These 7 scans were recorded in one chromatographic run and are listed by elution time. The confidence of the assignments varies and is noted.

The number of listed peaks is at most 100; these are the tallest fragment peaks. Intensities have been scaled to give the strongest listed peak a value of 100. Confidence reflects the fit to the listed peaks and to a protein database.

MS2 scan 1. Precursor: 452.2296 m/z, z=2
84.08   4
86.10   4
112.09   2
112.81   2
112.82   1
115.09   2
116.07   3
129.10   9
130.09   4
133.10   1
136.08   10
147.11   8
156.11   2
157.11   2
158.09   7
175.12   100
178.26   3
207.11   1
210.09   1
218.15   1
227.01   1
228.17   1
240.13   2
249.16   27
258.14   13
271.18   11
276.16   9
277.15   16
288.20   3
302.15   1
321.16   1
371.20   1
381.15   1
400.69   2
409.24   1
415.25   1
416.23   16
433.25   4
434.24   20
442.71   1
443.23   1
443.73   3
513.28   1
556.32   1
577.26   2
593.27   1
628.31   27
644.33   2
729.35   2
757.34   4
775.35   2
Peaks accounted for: 175.12 [y1+ +R] | 434.24 [y4+ +SAT] | 775.35 [y7+ +EDP] | 258.14 [b2+ +KE] | 628.31 [b6+] | 729.35 [b7+ +T] | 157.11 [y1-H2O+] | 158.09 [y1-NH3+] | 416.23 [y4-H2O+] | 513.28 [y5-H2O+] | 757.34 [y7-H2O+] | 240.13 [b2-H2O+] | 443.23 [prec-H2O++] | 84.08 [immonium K-NH3] | 112.09 [immonium R-NH3]
Candidate: KEDPSATR, 40%

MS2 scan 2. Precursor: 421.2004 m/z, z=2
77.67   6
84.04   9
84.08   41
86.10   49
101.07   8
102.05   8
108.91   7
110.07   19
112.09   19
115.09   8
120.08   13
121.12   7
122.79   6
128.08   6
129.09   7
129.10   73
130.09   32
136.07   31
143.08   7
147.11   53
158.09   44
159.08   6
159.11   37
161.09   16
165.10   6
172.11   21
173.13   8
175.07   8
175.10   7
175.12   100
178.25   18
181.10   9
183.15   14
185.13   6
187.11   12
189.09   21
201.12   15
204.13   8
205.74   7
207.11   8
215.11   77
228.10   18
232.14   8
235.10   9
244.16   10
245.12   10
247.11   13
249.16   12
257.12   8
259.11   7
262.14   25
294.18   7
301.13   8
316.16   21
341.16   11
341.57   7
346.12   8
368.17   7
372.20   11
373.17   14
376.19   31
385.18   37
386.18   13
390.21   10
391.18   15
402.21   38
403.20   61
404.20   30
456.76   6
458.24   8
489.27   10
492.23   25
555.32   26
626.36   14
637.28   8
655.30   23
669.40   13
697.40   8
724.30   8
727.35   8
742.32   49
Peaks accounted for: 147.11 [y1+ +K] | 262.14 [y2+ +D] | 391.18 [y3+ +E] | 492.23 [y4+ +T] | 655.30 [y5+ +Y] | 742.32 [y6+ +S] | 187.11 [b2+ +VS] | 129.10 [y1-H2O+] | 130.09 [y1-NH3+] | 373.17 [y3-H2O+] | 637.28 [y5-H2O+] | 159.11 [a2+] | 346.12 [internal-TED] | 84.04 [immonium E-H2O] | 84.08 [immonium K-NH3] | 102.05 [immonium E] | 136.07 [immonium Y]
Candidate: VSYTEDK, 95%

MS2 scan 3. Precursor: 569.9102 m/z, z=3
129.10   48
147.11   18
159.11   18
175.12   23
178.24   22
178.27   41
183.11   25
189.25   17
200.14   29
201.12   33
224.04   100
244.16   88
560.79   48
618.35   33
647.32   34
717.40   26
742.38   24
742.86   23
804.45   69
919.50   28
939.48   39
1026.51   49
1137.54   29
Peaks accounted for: none
Candidate: no reliable match

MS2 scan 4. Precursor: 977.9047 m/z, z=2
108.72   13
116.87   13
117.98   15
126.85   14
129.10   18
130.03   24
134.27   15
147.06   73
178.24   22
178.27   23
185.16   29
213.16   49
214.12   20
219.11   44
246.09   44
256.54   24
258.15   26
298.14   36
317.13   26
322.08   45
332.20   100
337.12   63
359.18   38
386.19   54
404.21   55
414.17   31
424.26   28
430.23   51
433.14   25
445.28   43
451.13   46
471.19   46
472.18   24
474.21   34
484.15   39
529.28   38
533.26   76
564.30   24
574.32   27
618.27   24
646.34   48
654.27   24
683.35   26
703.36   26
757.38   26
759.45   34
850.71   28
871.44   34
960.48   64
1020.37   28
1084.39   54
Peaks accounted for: 337.12 [y3+ +C[+71.0371]SG] | 484.15 [y4+ +M[+15.9949]] | 1084.39 [y9+] | 213.16 [b2+ +VI] | 529.28 [b5+ +AC[+71.0371]A] | 871.44 [b8+ +IDN] | 185.16 [a2+]
Candidate: VIAC[+71.0371]AIDNPEAC[+71.0371]EM[+15.9949]C[+71.0371]SG, 90%

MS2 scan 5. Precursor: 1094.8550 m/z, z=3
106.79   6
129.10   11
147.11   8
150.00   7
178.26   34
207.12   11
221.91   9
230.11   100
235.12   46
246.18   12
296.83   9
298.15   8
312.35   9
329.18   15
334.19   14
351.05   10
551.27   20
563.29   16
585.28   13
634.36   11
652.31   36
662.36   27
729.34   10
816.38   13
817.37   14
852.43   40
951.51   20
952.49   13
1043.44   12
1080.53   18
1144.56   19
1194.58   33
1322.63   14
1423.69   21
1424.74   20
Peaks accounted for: 147.11 [y1+ +K] | 246.18 [y2+ +V] | 551.27 [y4+ +C[+71.0371]M] | 652.31 [y5+ +T] | 852.43 [y7+ +SI] | 951.51 [y8+ +V] | 1080.53 [y9+ +E] | 1194.58 [y10+ +N] | 1322.63 [y11+ +Q] | 1423.69 [y12+ +T] | 230.11 [b2+ +TQ] | 329.18 [b3+ +V] | 563.29 [b5+ +PH] | 662.36 [b6+ +V] | 1144.56 [b10+] | 129.10 [y1-H2O+] | 207.12 [internal-PH-CO] | 235.12 [internal-PH] | 729.34 [internal-PHVYTM]
Candidate: TQVPHVYTMSPTKEEMTQNEVSITC[+71.0371]MVK, 90%

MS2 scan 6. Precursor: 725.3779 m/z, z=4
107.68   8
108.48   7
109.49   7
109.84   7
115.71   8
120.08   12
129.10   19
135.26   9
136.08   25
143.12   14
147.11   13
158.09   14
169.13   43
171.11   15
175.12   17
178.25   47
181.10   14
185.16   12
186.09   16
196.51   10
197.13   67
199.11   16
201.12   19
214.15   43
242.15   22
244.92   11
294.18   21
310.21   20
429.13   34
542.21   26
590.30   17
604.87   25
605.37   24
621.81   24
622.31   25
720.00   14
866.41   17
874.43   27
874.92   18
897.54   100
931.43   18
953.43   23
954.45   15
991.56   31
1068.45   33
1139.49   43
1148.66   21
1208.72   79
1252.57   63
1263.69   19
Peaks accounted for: none
Candidate: unassigned

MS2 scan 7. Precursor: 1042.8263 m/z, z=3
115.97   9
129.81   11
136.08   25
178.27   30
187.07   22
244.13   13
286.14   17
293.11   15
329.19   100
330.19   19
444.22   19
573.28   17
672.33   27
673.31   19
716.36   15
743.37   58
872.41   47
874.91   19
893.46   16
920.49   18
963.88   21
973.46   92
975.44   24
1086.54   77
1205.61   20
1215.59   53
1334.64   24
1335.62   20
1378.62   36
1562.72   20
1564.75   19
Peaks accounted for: none
Candidate: no peptide assigned

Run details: The sample: organism: Saccharomyces cerevisiae. Enzyme: trypsin. Fragmentation technique: HCD.